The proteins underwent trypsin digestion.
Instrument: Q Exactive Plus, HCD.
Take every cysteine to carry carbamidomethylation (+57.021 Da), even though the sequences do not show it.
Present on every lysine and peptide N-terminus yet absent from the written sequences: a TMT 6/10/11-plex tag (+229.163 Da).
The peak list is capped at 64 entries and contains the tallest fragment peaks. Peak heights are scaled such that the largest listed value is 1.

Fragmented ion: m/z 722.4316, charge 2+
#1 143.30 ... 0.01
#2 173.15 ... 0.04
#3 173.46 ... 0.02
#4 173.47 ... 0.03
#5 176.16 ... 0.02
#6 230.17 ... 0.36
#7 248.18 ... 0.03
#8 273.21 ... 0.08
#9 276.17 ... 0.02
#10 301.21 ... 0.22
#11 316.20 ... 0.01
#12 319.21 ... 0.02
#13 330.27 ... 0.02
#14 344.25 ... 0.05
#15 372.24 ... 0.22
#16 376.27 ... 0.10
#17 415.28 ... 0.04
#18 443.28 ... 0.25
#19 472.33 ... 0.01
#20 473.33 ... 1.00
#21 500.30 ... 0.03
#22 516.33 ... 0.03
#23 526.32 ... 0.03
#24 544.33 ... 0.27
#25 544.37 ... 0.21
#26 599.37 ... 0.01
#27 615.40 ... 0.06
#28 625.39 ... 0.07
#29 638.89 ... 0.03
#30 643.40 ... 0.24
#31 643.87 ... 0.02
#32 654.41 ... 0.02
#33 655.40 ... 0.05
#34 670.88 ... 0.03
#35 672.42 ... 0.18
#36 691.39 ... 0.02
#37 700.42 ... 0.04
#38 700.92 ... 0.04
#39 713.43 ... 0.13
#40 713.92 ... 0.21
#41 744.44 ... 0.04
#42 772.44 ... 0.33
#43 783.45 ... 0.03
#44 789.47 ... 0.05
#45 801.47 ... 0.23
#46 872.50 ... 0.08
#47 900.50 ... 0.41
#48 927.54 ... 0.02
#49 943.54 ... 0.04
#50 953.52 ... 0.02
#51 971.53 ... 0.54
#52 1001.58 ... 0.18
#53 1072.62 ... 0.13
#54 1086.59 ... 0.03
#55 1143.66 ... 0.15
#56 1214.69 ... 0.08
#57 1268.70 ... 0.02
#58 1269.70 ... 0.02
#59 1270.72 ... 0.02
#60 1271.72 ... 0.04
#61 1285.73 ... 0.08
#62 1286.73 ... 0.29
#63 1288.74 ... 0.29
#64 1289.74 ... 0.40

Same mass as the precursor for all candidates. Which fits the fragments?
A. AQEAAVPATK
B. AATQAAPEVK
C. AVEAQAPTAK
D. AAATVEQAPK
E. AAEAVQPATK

Answer: D

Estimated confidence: 0.99
Fragment matches:
y1	376.27
y2	473.33
y3	544.37
y4	672.42
y5	801.47
y7	1001.58
y8	1072.62
y9	1143.66
b1	301.21
b2	372.24
b3	443.28
b4	544.33
b5	643.40
b6	772.44
b7	900.50
b8	971.53
y4-H2O	654.41
y4-NH3	655.40
y5-H2O	783.45
b4-H2O	526.32
b5-H2O	625.39
b8-H2O	953.52
a1	273.21
a2	344.25
a3	415.28
a4	516.33
a5	615.40
a6	744.44
a7	872.50
a8	943.54
precursor-H2O²⁺	713.43
precursor-NH3²⁺	713.92
whole tag	230.17